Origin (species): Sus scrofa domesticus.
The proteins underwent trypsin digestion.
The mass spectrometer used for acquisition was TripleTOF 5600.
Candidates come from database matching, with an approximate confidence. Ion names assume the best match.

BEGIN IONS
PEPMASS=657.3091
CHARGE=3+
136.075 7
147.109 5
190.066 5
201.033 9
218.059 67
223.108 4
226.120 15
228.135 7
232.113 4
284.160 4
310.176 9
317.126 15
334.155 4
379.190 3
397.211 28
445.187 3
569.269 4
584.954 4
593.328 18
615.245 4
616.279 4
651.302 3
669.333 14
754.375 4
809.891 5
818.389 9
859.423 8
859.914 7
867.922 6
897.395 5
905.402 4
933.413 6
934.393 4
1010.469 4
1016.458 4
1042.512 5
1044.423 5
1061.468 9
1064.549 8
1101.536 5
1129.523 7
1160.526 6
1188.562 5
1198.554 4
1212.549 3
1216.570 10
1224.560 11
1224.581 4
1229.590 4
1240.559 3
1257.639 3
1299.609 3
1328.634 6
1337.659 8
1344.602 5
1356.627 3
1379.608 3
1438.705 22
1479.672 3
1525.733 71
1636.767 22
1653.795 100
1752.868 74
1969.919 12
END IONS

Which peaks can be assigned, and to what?
310.18 = y2 +YK, 397.21 = y3 +S, 593.33 = y5 +PV, 1064.55 = y9, 1224.56 = y10 +C(cam), 1337.66 = y11 +L, 669.33 = y11²⁺, 1438.71 = y12 +T, 1525.73 = y13 +S, 1653.80 = y14 +Q, 1752.87 = y15 +V, 218.06 = b2 +GC(cam), 317.13 = b3 +V, 445.19 = b4 +Q, 754.38 = y13-H2O²⁺, 1636.77 = y14-NH3, 818.39 = y14-H2O²⁺, 867.92 = y15-H2O²⁺, 190.07 = a2, 651.30 = p-H2O³⁺, 1969.92 = p, 228.14 = internal-VQ, 284.16 = internal-PVS, 136.08 = Y immonium

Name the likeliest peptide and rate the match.
GC(cam)VQSTLC(cam)GREEPVSYK
How sure: 99%

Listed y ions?
y2, y3, y5, y9, y10, y11, y12, y13, y14 and y15.

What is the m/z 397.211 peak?
The peak at m/z 397.211 belongs to y3, i.e. the last 3 residues (SYK), charge 1+.

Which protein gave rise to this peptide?
Sperm acrosome associated 4 (SPACA4, D5K890), residues 64 to 80.